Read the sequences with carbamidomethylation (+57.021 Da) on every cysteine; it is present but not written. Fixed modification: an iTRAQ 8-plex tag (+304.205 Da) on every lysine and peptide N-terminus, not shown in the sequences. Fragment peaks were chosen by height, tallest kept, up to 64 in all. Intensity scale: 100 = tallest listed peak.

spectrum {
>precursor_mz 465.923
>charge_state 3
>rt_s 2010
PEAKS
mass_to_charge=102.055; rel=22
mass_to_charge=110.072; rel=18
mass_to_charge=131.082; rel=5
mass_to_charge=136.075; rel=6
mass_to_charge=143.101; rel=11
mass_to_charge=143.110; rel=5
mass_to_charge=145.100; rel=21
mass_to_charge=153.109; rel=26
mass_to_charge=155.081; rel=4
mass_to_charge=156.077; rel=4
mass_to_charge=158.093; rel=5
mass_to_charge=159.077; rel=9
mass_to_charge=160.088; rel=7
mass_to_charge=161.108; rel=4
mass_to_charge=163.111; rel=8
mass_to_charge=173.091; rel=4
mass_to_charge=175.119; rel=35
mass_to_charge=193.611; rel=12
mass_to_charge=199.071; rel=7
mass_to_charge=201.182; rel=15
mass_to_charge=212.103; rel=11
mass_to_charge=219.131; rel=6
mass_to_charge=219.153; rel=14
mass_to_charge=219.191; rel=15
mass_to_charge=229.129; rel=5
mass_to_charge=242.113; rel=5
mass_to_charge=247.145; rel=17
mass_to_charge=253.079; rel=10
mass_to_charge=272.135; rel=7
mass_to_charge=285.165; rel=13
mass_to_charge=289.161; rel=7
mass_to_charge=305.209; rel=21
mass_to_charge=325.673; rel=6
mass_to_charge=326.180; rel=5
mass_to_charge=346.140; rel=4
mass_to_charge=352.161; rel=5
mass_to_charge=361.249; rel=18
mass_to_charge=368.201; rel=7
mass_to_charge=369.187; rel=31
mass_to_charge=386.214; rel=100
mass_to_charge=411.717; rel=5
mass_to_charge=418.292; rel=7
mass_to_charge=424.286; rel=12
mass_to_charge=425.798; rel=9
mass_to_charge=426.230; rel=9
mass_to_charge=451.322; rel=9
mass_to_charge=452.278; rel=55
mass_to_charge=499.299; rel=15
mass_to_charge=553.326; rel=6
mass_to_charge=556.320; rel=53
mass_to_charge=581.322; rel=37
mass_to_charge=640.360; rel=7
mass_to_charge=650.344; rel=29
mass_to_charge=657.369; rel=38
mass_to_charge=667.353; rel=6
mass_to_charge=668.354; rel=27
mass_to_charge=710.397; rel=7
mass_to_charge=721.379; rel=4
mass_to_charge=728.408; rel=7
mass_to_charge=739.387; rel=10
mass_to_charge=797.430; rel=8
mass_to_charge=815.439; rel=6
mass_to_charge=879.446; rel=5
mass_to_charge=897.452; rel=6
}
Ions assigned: y1 +R (175.119); y2 +N (289.161); y3 +P (386.214); y3²⁺ (193.611); y4 +L (499.299); y5 +G (556.320); y6 +T (657.369); y7 +A (728.408); y8 +S (815.439); b1 +F (452.278); b2 +E (581.322); b3 +S (668.354); b4 +A (739.387); b6 +TG (897.452); y1-NH3 (158.093); y2-NH3 (272.135); y3-H2O (368.201); y3-NH3 (369.187); y7-H2O (710.397); y8-H2O (797.430); b3-H2O (650.344); b4-H2O (721.379); b6-H2O (879.446); a1 (424.286); a2 (553.326); a3 (640.360); internal-SA-CO (131.082); internal-AT-H2O (155.081); internal-SA (159.077); internal-AT (173.091); internal-PN (212.103); immonium E (102.055)
Interpretation: FESATGLPNR
Assignment confidence: 0.50
Also possible: FESATGIPNR (confidence 0.50)
Mass alone cannot separate the I and L versions.
Neutral mass: 1394.747 Da

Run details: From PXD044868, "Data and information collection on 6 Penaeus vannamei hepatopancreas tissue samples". Species: Penaeus vannamei. Proteolytic enzyme: trypsin. The instrument in this experiment was Q Exactive HF.